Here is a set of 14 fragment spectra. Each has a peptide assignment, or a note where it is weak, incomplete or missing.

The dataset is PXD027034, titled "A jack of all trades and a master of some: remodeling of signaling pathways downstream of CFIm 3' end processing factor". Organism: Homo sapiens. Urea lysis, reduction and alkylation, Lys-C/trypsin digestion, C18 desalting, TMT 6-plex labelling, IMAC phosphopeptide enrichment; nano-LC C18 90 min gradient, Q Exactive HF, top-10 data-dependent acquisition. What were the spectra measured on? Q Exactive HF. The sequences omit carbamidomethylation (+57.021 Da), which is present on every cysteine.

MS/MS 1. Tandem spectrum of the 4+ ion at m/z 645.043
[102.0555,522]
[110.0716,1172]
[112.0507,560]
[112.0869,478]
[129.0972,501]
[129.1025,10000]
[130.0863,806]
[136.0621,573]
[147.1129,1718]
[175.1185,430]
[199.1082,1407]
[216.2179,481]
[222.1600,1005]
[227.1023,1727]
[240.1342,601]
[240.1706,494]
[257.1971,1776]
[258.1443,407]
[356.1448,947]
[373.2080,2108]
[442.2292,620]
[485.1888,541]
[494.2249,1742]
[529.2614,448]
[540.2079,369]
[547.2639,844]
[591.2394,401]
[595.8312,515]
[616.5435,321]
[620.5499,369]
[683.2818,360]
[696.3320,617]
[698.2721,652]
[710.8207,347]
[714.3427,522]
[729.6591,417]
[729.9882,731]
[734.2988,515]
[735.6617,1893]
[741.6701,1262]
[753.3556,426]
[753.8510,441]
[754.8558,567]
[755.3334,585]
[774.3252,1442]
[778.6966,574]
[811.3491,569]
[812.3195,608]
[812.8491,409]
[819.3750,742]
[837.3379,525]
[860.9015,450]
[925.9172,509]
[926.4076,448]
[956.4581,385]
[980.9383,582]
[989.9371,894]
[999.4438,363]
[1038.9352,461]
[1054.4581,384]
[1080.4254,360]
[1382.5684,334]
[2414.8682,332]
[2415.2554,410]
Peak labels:
ion	m/z
y1 +K	147.1129
y3 +PE	373.2080
y4 +S(ph)	540.2079
y6 +AS	698.2721
y7 +N	812.3195
y14 2+	811.3491
y21 3+	774.3252
b2 +KK	257.1971
b2 2+	129.1025
b9	956.4581
b10 2+ +H	547.2639
b14 2+	754.8558
b15 2+ +E	819.3750
b20 3+	735.6617
y1-NH3	130.0863
y2-H2O	258.1443
y4-H3PO4	442.2292
y5-H3PO4	529.2614
y7-H3PO4	714.3427
y13-NH3 2+	734.2988
y19-H2O 2+	1038.9352
b2-NH3	240.1706
b13-NH3 2+	710.8207
p-H3PO4 4+	620.5499
internal PE-CO	199.1082
internal PE	227.1023
internal PEE	356.1448
internal PEEE	485.1888
Imm-E	102.0555
Imm-H	110.0716
Peptide: KKPEEEGSAHQDTAEKNASS(ph)PEK (98%)
Order not fixed by the main ion series: P3-A9, Q11-A14, A18-S19, P21-E22

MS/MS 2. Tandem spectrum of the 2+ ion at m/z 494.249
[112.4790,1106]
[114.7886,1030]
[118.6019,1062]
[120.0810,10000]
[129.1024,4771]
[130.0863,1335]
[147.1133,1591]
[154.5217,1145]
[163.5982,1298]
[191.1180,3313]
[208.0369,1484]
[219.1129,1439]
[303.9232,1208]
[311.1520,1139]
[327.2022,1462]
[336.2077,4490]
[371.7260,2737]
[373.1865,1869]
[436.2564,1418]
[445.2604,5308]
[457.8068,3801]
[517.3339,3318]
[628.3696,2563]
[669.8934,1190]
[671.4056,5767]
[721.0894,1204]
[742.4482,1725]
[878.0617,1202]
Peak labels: -
Peptide: no reliable match

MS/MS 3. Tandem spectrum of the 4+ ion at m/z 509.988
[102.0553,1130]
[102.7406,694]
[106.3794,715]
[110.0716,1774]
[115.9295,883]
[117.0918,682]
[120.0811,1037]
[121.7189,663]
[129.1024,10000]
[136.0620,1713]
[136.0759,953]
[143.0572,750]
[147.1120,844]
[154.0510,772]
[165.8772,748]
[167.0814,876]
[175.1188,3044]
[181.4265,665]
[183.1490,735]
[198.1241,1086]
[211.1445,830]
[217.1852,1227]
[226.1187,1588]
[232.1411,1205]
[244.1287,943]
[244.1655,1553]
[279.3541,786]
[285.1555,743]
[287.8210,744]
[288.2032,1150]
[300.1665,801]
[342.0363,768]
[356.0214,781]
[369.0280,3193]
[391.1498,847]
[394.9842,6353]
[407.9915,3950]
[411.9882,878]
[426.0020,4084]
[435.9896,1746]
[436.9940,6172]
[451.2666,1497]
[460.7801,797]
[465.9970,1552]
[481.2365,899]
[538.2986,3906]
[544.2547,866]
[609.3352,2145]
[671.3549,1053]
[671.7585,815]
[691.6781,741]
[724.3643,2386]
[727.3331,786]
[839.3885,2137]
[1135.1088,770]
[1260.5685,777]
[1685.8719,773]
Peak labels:
ion	m/z
y1 +R	175.1188
y2 +L	288.2032
y3 +Y	451.2666
y4 +S	538.2986
y5 +A	609.3352
y6 +D	724.3643
y7 +D	839.3885
b2-H3PO4	198.1241
internal STSD	391.1498
Imm-Y	136.0759
Peptide: KS(ph)RSTSDLDKDDASYLR (40%); KSRSTS(ph)DLDKDDASYLR (25%); KSRS(ph)TSDLDKDDASYLR (15%); KSRST(ph)SDLDKDDASYLR (15%)
The fragments leave the site open.

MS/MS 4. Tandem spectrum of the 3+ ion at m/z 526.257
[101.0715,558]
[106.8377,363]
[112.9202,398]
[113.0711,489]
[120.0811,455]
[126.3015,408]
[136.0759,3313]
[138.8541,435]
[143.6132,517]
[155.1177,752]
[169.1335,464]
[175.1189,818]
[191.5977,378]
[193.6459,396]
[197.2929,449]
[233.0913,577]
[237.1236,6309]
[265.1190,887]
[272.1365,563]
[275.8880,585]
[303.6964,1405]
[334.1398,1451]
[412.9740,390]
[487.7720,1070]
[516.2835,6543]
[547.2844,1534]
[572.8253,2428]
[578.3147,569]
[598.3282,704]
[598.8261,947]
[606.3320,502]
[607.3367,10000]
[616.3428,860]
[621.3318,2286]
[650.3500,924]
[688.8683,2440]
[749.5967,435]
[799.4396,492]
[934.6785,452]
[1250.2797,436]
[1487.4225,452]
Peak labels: -
Peptide: no reliable match

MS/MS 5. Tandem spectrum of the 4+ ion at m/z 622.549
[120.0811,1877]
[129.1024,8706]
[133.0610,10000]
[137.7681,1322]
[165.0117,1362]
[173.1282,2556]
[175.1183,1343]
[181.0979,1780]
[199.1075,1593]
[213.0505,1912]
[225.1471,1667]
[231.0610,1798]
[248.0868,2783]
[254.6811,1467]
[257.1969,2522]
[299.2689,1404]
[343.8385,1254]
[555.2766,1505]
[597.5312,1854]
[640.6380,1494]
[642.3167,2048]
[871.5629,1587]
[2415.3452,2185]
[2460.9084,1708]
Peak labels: -
Peptide: unknown

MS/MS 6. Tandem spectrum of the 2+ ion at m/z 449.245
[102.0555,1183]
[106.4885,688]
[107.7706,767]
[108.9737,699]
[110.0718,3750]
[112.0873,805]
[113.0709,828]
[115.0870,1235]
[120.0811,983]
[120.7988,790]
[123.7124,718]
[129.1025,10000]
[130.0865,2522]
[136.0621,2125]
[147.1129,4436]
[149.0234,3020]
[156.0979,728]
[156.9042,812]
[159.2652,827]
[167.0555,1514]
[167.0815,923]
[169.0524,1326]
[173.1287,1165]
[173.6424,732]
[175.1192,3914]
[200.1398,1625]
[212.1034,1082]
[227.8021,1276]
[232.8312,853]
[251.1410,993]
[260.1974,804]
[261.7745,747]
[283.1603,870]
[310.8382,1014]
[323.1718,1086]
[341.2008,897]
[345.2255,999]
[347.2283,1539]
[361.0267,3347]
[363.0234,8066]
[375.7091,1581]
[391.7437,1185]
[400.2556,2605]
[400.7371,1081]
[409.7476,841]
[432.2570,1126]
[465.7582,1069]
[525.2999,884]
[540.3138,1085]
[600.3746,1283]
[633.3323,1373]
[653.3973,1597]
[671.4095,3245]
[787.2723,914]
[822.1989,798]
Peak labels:
ion	m/z
y1 +K	147.1129
y2 +I	260.1974
y3 +S	347.2283
b2 +KA	200.1398
y1-H2O	129.1025
y1-NH3	130.0865
y6-H3PO4	600.3746
y7-H3PO4	671.4095
b6-H3PO4	540.3138
b7-H3PO4	653.3973
p-H3PO4 2+	400.2556
Peptide: KAS(ph)AISIK (95%)
Order not fixed by the main ion series: K1-A2, S3-I5

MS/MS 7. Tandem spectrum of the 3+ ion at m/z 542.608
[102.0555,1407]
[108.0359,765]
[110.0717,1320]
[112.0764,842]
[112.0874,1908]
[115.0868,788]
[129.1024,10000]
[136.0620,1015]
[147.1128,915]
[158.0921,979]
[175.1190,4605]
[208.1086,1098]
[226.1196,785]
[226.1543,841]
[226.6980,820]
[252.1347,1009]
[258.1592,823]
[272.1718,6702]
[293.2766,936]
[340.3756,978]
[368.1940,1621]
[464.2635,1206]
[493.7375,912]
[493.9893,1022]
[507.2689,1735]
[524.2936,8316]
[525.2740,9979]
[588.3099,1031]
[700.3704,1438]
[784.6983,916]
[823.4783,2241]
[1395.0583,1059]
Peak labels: -
Peptide: no peptide assigned

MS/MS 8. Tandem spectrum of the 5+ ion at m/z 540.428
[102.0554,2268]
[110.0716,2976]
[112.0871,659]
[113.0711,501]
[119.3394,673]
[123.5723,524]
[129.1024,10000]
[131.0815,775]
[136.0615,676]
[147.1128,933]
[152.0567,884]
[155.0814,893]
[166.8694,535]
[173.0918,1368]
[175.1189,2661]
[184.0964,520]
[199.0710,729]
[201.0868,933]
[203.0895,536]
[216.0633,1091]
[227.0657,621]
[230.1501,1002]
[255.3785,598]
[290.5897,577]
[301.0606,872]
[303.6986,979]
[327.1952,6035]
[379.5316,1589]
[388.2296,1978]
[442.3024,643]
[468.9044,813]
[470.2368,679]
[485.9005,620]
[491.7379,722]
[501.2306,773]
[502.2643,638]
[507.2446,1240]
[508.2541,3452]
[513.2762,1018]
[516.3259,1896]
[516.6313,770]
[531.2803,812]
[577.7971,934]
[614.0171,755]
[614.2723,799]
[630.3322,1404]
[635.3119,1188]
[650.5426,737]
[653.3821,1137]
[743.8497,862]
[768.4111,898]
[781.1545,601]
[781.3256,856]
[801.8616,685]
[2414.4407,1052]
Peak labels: -
Peptide: none found

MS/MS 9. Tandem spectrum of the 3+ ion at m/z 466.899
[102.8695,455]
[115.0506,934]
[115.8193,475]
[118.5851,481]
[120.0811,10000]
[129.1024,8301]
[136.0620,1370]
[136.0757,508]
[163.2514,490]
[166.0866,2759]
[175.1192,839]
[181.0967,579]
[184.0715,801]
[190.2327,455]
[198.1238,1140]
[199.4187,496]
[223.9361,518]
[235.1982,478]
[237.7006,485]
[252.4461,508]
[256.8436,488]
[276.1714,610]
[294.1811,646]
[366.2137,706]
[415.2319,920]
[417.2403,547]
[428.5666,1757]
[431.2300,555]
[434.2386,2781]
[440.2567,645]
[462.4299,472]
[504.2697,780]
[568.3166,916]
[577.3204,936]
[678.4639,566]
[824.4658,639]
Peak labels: -
Peptide: no confident match

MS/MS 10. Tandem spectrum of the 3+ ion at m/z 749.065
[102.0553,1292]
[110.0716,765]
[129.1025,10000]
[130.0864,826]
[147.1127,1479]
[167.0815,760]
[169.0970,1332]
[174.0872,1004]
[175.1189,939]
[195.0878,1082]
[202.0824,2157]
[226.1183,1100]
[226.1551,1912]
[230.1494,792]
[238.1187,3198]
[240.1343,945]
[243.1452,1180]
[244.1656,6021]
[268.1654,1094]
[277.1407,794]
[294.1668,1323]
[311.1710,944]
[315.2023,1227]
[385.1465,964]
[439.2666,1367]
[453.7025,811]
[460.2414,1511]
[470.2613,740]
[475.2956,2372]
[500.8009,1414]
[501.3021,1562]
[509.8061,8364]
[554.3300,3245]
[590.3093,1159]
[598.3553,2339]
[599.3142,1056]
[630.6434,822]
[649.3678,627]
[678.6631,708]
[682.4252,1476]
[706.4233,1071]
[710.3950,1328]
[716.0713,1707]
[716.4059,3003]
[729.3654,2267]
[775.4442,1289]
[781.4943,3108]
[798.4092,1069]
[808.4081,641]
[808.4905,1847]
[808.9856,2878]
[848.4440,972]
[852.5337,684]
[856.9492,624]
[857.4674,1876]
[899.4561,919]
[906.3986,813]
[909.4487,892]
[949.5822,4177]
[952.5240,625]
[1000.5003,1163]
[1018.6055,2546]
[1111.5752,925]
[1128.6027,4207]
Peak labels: -
Peptide: not identified

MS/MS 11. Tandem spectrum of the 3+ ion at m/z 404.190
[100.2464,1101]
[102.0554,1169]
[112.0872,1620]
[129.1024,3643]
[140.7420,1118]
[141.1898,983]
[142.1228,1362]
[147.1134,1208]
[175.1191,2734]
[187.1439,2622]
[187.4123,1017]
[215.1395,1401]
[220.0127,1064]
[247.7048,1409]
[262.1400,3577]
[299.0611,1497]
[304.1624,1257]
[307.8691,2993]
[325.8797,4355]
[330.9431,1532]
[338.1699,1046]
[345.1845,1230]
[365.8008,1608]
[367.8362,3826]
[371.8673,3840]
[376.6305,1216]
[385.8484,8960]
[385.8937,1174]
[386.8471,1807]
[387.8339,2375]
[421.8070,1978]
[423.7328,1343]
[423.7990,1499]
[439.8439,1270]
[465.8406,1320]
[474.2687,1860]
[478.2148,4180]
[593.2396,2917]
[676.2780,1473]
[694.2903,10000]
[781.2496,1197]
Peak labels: -
Peptide: unassigned

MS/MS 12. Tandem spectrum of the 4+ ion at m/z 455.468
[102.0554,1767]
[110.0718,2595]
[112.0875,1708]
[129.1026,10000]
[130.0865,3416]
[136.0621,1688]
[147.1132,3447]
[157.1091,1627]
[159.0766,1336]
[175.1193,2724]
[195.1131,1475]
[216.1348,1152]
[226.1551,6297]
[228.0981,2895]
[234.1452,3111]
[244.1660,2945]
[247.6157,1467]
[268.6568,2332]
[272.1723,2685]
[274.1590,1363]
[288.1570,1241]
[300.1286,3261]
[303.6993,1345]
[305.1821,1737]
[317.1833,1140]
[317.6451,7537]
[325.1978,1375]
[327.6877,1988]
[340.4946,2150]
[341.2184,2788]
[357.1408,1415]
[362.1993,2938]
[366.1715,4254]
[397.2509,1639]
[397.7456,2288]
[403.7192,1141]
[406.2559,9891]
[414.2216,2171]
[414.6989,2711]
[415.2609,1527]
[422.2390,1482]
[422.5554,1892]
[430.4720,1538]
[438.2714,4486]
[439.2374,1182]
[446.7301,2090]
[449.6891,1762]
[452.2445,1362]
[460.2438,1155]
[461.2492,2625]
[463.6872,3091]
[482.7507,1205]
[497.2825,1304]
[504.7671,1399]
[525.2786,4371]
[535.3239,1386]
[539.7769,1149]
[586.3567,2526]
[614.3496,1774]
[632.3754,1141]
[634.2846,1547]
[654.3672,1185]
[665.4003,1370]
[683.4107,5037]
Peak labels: -
Peptide: unknown

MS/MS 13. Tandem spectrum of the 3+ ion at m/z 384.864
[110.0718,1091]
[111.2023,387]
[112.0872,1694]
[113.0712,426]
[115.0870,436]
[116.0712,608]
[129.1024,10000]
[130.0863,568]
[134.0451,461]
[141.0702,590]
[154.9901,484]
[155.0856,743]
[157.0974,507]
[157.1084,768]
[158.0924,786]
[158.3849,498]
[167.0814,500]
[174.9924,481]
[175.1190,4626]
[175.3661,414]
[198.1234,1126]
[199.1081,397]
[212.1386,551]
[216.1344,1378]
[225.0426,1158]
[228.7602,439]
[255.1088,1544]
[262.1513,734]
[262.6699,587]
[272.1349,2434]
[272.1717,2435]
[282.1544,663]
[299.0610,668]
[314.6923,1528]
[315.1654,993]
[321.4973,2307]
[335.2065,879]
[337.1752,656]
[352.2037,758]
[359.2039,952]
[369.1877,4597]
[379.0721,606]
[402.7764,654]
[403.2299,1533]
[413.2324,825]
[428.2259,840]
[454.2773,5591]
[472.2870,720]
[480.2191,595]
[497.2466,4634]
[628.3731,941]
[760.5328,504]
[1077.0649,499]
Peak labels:
ion	m/z
y1 +R	175.1190
y2 +P	272.1717
y3 +S	359.2039
y6 3+ +SAS(ph)	228.7602
b2 2+ +RR	157.1084
y1-NH3	158.0924
y4-H3PO4	428.2259
p-H3PO4 3+	352.2037
Imm-R-NH3	112.0872
Peptide: RRRSAS(ph)SPR (60%); RRRSASS(ph)PR (25%); RRRS(ph)ASSPR (10%)
The fragments leave the site open.

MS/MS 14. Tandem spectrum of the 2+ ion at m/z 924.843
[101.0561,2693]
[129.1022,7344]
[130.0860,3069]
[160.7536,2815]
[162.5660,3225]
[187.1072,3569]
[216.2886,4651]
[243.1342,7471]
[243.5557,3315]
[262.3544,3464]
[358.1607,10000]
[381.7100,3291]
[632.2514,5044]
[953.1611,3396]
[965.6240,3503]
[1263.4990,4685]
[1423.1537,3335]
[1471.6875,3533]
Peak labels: -
Peptide: no peptide assigned